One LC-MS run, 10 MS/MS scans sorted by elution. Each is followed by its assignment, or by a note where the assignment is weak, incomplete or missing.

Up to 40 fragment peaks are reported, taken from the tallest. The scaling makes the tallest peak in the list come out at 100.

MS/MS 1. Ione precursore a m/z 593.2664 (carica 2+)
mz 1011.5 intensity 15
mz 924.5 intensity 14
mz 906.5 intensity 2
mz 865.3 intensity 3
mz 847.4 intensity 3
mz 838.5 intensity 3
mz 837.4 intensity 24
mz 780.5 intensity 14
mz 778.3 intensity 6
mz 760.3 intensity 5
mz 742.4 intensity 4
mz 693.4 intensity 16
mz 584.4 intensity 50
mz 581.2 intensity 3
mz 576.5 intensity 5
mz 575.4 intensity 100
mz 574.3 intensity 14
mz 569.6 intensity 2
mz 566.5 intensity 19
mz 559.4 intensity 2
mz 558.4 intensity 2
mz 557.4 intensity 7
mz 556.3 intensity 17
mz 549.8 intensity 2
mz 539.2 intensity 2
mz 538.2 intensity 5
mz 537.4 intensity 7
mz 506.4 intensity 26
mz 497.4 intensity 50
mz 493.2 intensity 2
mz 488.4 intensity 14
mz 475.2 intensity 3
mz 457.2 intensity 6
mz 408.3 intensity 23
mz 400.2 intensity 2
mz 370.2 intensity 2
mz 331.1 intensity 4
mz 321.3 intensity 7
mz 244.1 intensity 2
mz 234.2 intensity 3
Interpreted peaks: y3 +SSK = 321.3; y4 +S = 408.3; y5 +E = 537.4; y7 +VG = 693.4; y8 +S = 780.5; y9 +G = 837.4; y10 +S = 924.5; y11 +S = 1011.5; y11++ = 506.4; b6 = 493.2; b9 +VGE = 778.3; b10 +S = 865.3; y10-H2O = 906.5; y11-H2O++ = 497.4; b3-H2O = 244.1; b4-H2O = 331.1; b6-H2O = 475.2; b7-H2O = 574.3; b9-H2O = 760.3; b10-H2O = 847.4; precursor-H2O++ = 584.4; y9 iso1 = 838.5
ID: SSSSGSVGESSSK
Confidence: confident, 99%
Not ruled out: n/a
Molecular formula: C44H76N14O24; Theoretical neutral mass: 1184.5157 Da; Mass error: +2.2 ppm; From protein: Keratin, type I cytoskeletal 10 (KRT10, P13645); Stretches of unproven order: V7-G8, S11-K13

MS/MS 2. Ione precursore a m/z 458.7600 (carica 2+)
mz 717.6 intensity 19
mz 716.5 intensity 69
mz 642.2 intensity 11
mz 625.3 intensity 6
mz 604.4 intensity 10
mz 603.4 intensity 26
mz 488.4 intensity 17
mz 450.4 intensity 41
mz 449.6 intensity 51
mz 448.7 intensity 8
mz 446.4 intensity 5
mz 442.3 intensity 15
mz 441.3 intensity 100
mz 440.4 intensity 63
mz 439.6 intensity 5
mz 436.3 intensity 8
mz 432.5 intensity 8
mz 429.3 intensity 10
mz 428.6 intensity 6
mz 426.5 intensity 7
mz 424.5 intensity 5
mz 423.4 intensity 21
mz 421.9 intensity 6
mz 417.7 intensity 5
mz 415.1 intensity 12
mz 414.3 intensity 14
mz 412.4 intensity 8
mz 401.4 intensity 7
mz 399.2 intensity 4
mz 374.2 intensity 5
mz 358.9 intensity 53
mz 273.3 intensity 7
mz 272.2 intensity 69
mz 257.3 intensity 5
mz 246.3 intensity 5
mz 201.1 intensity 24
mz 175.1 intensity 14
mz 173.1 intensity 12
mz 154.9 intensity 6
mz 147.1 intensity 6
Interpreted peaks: y1 +K = 147.1; y3 +VK = 374.2; y4 +N = 488.4; y5 +D = 603.4; y6 +I = 716.5; y6++ = 358.9; y7++ +E = 423.4; b2 +AE = 201.1; b4 +ID = 429.3; b6 +NV = 642.2; y2-H2O = 257.3; y7-H2O++ = 414.3; b6-NH3 = 625.3; a2 = 173.1; precursor-H2O++ = 449.6; y5 iso1 = 604.4; y6 iso1 = 717.6
ID: AEIDNVKK
Confidence: confident, 98%
Not ruled out: n/a
Molecular formula: C39H69N11O14; Theoretical neutral mass: 915.5025 Da; Mass error: +3.2 ppm; From protein: Keratin, type II cytoskeletal 5 (KRT5, P13647); Stretches of unproven order: none

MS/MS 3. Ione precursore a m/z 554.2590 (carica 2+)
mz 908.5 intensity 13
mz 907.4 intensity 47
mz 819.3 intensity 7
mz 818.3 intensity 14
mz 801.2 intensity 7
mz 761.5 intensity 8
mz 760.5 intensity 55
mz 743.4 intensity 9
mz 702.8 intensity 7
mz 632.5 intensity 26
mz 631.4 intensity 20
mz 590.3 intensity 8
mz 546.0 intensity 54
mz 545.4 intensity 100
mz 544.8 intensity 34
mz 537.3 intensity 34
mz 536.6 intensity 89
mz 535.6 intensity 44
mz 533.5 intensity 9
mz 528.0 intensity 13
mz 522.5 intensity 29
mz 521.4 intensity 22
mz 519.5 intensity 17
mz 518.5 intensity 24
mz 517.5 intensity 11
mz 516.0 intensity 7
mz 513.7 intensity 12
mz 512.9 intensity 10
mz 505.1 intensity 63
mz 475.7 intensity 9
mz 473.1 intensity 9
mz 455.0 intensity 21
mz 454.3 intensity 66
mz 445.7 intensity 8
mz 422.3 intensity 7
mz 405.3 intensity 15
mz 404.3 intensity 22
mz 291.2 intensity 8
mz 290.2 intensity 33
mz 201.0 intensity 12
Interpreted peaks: none
ID: no reliable match

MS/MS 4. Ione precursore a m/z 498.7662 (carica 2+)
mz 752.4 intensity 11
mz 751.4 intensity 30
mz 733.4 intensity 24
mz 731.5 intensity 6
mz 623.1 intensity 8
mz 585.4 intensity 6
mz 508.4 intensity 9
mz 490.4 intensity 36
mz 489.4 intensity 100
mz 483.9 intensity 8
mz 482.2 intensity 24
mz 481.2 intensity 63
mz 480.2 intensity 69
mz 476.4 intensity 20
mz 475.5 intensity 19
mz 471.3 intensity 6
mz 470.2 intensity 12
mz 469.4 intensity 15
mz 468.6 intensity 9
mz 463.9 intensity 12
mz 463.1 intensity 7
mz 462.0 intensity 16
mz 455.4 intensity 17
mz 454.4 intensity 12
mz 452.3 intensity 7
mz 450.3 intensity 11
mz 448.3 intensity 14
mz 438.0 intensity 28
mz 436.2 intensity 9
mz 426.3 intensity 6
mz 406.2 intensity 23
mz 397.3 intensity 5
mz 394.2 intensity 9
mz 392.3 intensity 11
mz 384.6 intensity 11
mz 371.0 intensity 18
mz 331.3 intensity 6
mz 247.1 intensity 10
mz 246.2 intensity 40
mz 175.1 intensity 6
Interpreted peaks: none
ID: unassigned

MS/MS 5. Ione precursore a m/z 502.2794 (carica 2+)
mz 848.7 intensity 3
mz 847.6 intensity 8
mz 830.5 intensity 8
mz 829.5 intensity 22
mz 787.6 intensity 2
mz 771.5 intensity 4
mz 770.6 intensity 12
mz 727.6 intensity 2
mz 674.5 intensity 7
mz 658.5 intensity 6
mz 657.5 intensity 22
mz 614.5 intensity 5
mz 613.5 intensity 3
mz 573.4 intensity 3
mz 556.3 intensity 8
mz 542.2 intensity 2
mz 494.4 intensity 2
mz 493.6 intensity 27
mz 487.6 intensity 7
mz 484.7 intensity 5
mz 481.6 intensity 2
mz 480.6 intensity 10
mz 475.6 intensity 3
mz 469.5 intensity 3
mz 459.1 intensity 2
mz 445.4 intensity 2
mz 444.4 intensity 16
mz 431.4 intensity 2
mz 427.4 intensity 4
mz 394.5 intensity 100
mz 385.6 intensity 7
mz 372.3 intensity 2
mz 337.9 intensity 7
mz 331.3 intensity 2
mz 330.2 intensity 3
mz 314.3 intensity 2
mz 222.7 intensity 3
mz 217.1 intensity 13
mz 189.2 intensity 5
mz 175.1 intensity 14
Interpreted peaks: y1 +R = 175.1; y3 +LR = 444.4; y4 +E = 573.4; y5 +T = 674.5; y5++ = 337.9; y6 +I = 787.6; y6++ = 394.5; b2 +SE = 217.1; b3 +I = 330.2; b4 +T = 431.4; b7 +ELR = 829.5; y2-NH3 = 314.3; y3-NH3 = 427.4; y4-NH3 = 556.3; y5-NH3 = 657.5; y6-NH3 = 770.6; b5-H2O = 542.2; a2 = 189.2; precursor-H2O++ = 493.6; y3 iso1 = 445.4; y5-NH3 iso1 = 658.5; y6-NH3 iso1 = 771.5; b7 iso1 = 830.5
ID: SEITELRR
Confidence: probable, 95%
Not ruled out: n/a
Molecular formula: C41H74N14O15; Theoretical neutral mass: 1002.5458 Da; Mass error: -1.6 ppm; From protein: Keratin, type I cytoskeletal 10 (KRT10, P13645); Stretches of unproven order: S1-E2, L6-R7

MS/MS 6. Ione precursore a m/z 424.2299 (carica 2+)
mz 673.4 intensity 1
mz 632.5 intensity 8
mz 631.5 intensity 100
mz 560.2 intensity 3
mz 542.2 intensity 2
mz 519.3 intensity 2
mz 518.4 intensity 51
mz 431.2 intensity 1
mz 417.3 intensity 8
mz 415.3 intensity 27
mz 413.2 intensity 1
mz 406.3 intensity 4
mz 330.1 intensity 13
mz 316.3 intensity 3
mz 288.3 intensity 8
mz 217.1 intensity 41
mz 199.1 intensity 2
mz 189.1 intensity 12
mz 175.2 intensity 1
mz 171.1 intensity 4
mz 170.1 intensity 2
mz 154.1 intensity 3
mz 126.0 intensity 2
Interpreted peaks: y1 +R = 175.2; y2 +L = 288.3; y3 +E = 417.3; y4 +T = 518.4; y5 +I = 631.5; y5++ = 316.3; b2 +SE = 217.1; b3 +I = 330.1; b4 +T = 431.2; b5 +E = 560.2; b6 +L = 673.4; b2-H2O = 199.1; b4-H2O = 413.2; b5-H2O = 542.2; a2 = 189.1; precursor-H2O++ = 415.3; y4 iso1 = 519.3; y5 iso1 = 632.5
ID: SEITELR
Confidence: probable, 90%
Not ruled out: n/a
Molecular formula: C35H62N10O14; Theoretical neutral mass: 846.4447 Da; Mass error: +0.6 ppm; Stretches of unproven order: S1-E2

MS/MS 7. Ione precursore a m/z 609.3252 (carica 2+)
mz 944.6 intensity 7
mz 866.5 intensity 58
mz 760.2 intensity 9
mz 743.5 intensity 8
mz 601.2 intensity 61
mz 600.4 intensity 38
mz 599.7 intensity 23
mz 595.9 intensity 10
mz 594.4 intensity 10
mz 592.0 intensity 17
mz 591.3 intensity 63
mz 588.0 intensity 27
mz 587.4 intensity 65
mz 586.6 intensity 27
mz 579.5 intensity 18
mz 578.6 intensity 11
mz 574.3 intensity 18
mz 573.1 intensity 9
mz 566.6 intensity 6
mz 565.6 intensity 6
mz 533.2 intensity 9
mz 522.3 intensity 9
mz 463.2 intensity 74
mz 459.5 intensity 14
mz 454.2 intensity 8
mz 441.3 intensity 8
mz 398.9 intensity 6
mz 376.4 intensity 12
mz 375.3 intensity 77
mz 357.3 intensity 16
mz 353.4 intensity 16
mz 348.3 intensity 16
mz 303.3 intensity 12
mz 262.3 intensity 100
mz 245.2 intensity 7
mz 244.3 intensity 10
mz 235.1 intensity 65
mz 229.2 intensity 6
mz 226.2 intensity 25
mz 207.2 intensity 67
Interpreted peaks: none
ID: unassigned

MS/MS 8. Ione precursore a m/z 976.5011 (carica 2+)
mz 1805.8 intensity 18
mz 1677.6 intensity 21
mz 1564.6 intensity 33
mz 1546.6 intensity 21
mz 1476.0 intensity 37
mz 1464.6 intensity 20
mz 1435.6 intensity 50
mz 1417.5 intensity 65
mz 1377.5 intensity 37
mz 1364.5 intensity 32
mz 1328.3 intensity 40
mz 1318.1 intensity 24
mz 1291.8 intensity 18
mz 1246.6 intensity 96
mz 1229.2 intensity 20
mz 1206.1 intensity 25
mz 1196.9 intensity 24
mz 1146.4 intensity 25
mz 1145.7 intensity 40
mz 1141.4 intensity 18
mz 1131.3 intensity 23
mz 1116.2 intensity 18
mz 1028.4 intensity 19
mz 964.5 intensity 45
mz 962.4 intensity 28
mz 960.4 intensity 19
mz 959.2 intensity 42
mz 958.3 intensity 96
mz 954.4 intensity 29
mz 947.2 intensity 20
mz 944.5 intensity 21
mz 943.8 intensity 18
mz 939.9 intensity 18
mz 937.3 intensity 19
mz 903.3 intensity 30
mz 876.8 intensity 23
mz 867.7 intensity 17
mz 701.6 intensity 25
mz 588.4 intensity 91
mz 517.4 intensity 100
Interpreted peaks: y4 = 517.4; y5 +A = 588.4; y6 +L = 701.6; y10 = 1145.7; y11 +T = 1246.6; y12 +M = 1377.5; y13 +S = 1464.6; y16++ +VTS = 876.8; b13 = 1364.5; b14 +A = 1435.6; b15 +E = 1564.6; b16 +L = 1677.6; b17 +Q = 1805.8; b14-H2O = 1417.5; b15-H2O = 1546.6
ID: VTVTSSMTSDELLAELQK
Confidence: confident, 99%
Not ruled out: n/a
Molecular formula: C82H142N20O32S; Theoretical neutral mass: 1950.9820 Da; Mass error: +2.9 ppm; From protein: Copper transport protein ATOX1 (A0A8W8L3T9); Stretches of unproven order: V1-T2, V3-S5, S9-L12

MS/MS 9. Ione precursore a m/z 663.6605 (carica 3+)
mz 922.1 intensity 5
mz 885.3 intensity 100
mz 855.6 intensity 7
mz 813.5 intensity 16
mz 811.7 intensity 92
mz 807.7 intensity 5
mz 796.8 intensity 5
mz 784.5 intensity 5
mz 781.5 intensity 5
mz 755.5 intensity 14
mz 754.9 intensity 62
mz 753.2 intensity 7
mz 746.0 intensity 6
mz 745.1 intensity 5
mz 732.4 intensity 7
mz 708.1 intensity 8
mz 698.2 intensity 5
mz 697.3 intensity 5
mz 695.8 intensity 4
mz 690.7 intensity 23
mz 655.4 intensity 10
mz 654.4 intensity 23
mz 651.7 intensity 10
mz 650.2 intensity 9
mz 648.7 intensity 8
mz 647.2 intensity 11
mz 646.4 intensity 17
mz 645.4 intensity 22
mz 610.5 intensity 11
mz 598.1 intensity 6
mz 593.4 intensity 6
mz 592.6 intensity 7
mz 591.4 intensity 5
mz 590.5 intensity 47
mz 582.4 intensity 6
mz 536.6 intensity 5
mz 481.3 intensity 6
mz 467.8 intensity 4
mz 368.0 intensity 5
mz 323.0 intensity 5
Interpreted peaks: none
ID: no confident match

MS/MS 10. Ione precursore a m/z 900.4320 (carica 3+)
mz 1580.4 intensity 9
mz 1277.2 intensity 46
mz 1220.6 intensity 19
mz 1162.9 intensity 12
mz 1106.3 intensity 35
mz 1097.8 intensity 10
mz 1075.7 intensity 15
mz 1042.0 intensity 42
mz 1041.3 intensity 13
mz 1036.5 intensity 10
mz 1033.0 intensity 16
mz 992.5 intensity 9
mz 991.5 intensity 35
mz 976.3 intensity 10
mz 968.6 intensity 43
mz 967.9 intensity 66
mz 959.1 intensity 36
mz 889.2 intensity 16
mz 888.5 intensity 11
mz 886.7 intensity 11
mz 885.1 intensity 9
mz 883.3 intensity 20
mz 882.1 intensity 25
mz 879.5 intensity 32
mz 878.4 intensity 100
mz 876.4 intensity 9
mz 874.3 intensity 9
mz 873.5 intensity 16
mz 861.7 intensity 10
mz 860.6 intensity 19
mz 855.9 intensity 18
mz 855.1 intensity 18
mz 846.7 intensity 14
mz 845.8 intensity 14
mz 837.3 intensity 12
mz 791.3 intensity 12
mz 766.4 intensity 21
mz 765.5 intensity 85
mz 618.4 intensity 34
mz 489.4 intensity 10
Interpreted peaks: y4 = 489.4; y5 +E = 618.4; y6 +F = 765.5; y7 +I = 878.4; y8 +I = 991.5; b10 = 1075.7; b15++ = 855.1; b17++ +II = 967.9; b18++ +F = 1042.0; b19++ +E = 1106.3; b22++ +NDL = 1277.2; y7-H2O = 860.6; b17-H2O++ = 959.1; b21++ or y21-H2O++ = 1220.6; y6 iso1 = 766.4; y7-H2O iso1 = 861.7; y7 iso1 = 879.5; y8 iso1 = 992.5
ID: KISQSGEDMVEEM(ox)DLIIFENDLK
Confidence: probable, 90%
Not ruled out: KISQSGEDM(ox)VEEMDLIIFENDLK (unlikely, 5%)
Same sequence; the site is what is uncertain.
Molecular formula: C115H187N27O43S2; Theoretical neutral mass: 2698.2718 Da; Mass error: +0.9 ppm; Stretches of unproven order: K1-V10, E11-L15, N20-L22

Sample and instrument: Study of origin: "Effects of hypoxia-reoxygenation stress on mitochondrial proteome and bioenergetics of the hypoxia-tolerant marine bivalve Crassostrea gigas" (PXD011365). Sample: Magallana gigas. Proteins were digested with trypsin. MS2 fragmentation method: CID. Expect fragment mass errors of up to 0.5 m/z.